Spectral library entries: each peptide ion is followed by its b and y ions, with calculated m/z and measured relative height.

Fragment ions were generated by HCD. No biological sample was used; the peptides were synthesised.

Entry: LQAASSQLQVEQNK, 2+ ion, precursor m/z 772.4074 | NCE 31
147.113 11 y1
242.150 100 b2
261.156 13 y2
313.187 46 b3
384.224 1 b4
389.214 14 y3
518.257 32 y4
558.288 4 b6
617.325 21 y5
686.347 13 b7
745.384 15 y6
799.431 4 b8
858.468 9 y7
986.527 6 y8
1073.559 19 y9
1160.591 38 y10
1231.628 21 y11
1302.665 47 y12

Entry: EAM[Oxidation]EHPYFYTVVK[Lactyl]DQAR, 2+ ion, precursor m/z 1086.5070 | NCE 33
175.119 12 y1
201.087 2 b2
348.122 4 b3
374.215 23 y3
489.242 4 y4
614.224 14 b5
689.358 4 y5
788.426 8 y6
848.428 4 y13++
887.495 3 y7
988.542 10 y8
1151.605 12 y9
1298.674 16 y10
1384.588 2 b11
1461.737 11 y11
1558.790 100 y12
1695.849 5 y13

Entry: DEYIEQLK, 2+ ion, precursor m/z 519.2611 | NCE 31
147.113 25 y1
245.077 100 b2
260.197 26 y2
315.695 3 y5++
388.255 23 y3
397.226 6 y6++
408.140 23 b3
461.748 1 y7++
517.298 85 y4
521.224 4 b4
630.382 94 y5
650.267 1 b5
793.445 99 y6
891.409 1 b7
922.488 1 y7

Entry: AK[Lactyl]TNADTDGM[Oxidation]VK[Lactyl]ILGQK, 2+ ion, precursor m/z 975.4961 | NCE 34
147.113 34 y1
272.160 86 b2
275.171 11 y2
332.193 65 y3
373.208 48 b3
445.277 100 y4
487.251 9 b4
558.288 22 b5
558.361 52 y5
758.477 40 y6
857.545 13 y7
1004.581 8 y8
1061.602 27 y9
1176.629 15 y10
1277.677 18 y11
1392.704 19 y12
1463.741 14 y13

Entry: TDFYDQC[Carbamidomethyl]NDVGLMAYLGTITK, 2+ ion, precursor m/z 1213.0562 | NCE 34
147.113 23 y1
217.082 74 b2
248.160 51 y2
361.245 24 y3
364.150 76 b3
462.292 25 y4
519.314 90 y5
527.214 11 b4
632.398 71 y6
642.241 15 b5
770.299 15 b6
795.461 60 y7
866.498 60 y8
997.539 54 y9
1110.623 13 y10
1159.400 8 b9
1167.644 100 y11
1266.713 24 y12
1381.740 17 y13
1495.782 22 y14
1655.813 20 y15
1898.899 7 y17

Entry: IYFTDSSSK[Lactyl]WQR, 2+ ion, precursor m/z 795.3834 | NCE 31
175.119 44 y1
277.155 100 b2
303.178 14 y2
424.223 12 b3
489.257 23 y3
525.271 4 b4
551.259 5 b9++
583.775 2 y9++
640.298 6 b5
689.373 10 y4
776.405 18 y5
863.437 28 y6
901.394 1 b8
950.469 63 y7
1065.496 37 y8
1166.544 38 y9
1313.612 73 y10
1476.675 2 y11

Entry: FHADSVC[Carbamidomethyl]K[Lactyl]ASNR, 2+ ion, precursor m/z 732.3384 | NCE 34
175.119 9 y1
285.135 100 b2
289.162 2 y2
356.172 21 b3
376.194 6 y3
447.231 8 y4
471.199 6 b4
558.231 2 b5
647.347 5 y5
657.299 2 b6

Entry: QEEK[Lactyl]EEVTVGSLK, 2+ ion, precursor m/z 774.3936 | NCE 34
147.113 37 y1
258.108 26 b2
260.197 29 y2
347.229 19 y3
387.151 28 b3
404.250 75 y4
423.180 7 b6++
503.319 39 y5
587.267 3 b4
604.366 76 y6
703.435 37 y7
716.310 3 b5
832.477 65 y8
961.520 100 y9
1161.636 33 y10
1290.679 35 y11

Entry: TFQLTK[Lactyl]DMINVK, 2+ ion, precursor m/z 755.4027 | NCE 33
147.113 77 y1
246.181 17 y2
249.123 54 b2
360.191 8 y6++
360.224 42 y3
377.182 45 b3
473.308 19 y4
510.773 13 y8++
604.349 40 y5
719.376 54 y6
919.492 39 y7
1020.539 100 y8
1133.623 65 y9
1261.682 27 y10

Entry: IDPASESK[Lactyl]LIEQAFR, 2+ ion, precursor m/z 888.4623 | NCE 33
175.119 77 y1
229.118 47 b2
322.187 21 y2
326.171 19 b3
393.224 25 y3
397.208 12 b4
484.240 7 b5
521.283 48 y4
613.283 6 b6
650.326 90 y5
763.410 81 y6
774.407 50 y13++
876.494 91 y7
900.431 11 b8
1076.610 45 y8
1163.642 81 y9
1292.684 49 y10
1379.717 100 y11
1450.754 40 y12
1547.806 18 y13